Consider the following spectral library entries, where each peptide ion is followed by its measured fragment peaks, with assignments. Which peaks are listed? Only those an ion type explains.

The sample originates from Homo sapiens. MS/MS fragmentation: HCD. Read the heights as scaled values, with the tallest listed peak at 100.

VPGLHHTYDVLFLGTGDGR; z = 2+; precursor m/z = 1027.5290
110.071 / 75 <Imm-H>;
120.081 / 47 <Imm-F>;
136.075 / 31 <Imm-Y>;
155.082 / 18 <PG internal>;
169.133 / 11 <a2>;
175.119 / 38 <y1>;
197.128 / 20 <b2>;
216.097 / 9 <GTG internal>;
232.140 / 100 <y2>;
275.124 / 18 <HH internal>;
405.221 / 18 <PGLH internal>;
476.296 / 21 <a5>;
504.295 / 34 <b5>;
562.256 / 23 <y6>;
658.308 / 22 <y7-NH3>;
675.335 / 9 <y7>;
822.401 / 23 <y8>;
835.394 / 21 <y15-H2O^2>;
844.415 / 18 <y15^2>;
929.469 / 9 <y17^2>;
969.491 / 17 <y18-NH3^2>;
977.993 / 18 <y18^2>;
1018.523 / 33 <p-H2O^2>;
1020.495 / 20 <b9>;
1034.561 / 31 <y10>;
1149.568 / 17 <y11>;
1312.661 / 37 <y12>;
1413.693 / 35 <y13>;
1414.694 / 40 <y13 iso1>;
1550.752 / 38 <y14>
Certainty: high, 99%

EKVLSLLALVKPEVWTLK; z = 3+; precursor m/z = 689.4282
102.056 / 9 <a1>;
129.103 / 100 <y1-H2O>;
130.087 / 8 <y1-NH3>;
147.114 / 13 <y1>;
159.092 / 11 <Imm-W>;
173.130 / 12 <LS-CO internal>;
185.166 / 23 <VL-CO internal>;
187.145 / 23 <TL-CO internal>;
197.129 / 8 <TL-H2O internal>;
201.124 / 11 <LS internal>;
213.161 / 14 <VL internal>;
215.140 / 9 <TL internal>;
240.135 / 47 <b2-H2O>;
258.147 / 11 <b2>;
260.201 / 5 <y2>;
314.208 / 6 <LSL internal>;
326.171 / 6 <PEV internal>;
339.204 / 20 <b3-H2O>;
357.214 / 19 <b3>;
361.245 / 7 <y3>;
452.288 / 7 <b4-H2O>;
500.799 / 6 <y8^2>;
547.328 / 5 <y4>;
642.398 / 6 <y11^2>;
646.402 / 7 <y5>;
683.427 / 18 <p-H2O^3>;
683.759 / 25 <p-NH3^3>;
755.478 / 6 <y13^2>;
798.993 / 20 <y14^2>;
855.539 / 22 <y15^2>;
856.039 / 34 <y15^2 iso1>;
872.491 / 44 <y7>;
905.070 / 19 <y16^2>;
905.574 / 31 <y16^2 iso1>;
1000.592 / 15 <y8>;
1099.664 / 12 <y9>;
1212.750 / 6 <y10>;
1283.783 / 8 <y11>
Certainty: high, 99%

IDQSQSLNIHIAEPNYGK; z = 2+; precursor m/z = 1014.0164
129.102 / 3 <y1-H2O>;
204.134 / 4 <y2>;
367.198 / 7 <y3>;
578.295 / 100 <y5>;
689.328 / 4 <y6-H2O>;
707.336 / 18 <y6>;
778.373 / 46 <y7>;
826.918 / 5 <y15-H2O^2>;
886.434 / 7 <b8>;
891.456 / 36 <y8>;
899.959 / 31 <y16^2>;
900.461 / 45 <y16^2 iso1>;
957.470 / 6 <y17^2>;
999.519 / 23 <b9>;
1005.015 / 23 <p-H2O^2>;
1005.507 / 54 <p-NH3^2>;
1028.518 / 51 <y9>;
1136.572 / 24 <b10>;
1249.655 / 27 <b11>;
1255.664 / 16 <y11>;
1320.698 / 23 <b12>;
1449.739 / 65 <b13>;
1455.771 / 19 <y13>
Certainty: high, 99%

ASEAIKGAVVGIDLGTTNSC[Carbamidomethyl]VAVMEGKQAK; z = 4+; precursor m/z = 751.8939
101.072 / 27 <Imm-Q>;
102.056 / 27 <Imm-E>;
129.103 / 100 <y1-H2O>;
130.087 / 28 <y1-NH3>;
131.082 / 20 <a2>;
147.113 / 36 <y1>;
159.077 / 39 <b2>;
200.139 / 17 <y2-H2O>;
201.124 / 57 <y2-NH3>;
228.135 / 32 <GAV internal>;
270.109 / 29 <b3-H2O>;
286.140 / 63 <GID internal>;
288.119 / 27 <b3>;
328.200 / 19 <y3-H2O>;
329.181 / 17 <b7^2>;
346.211 / 26 <y3>;
356.230 / 28 <KGAV internal>;
359.156 / 67 <b4>;
385.211 / 33 <VGID internal>;
472.241 / 32 <b5>;
531.327 / 49 <y5>;
660.370 / 44 <y6>;
728.394 / 43 <b8>;
791.410 / 86 <y7>;
827.466 / 78 <b9>;
840.910 / 33 <y16^2>;
841.405 / 42 <y16^2 iso1>;
890.478 / 51 <y8>;
926.536 / 31 <b10>;
961.515 / 91 <y9>;
983.554 / 49 <b11>;
1060.585 / 31 <y10>;
1211.669 / 27 <b13>;
1220.618 / 24 <y11>;
1307.640 / 21 <y12>
Certainty: high, 99%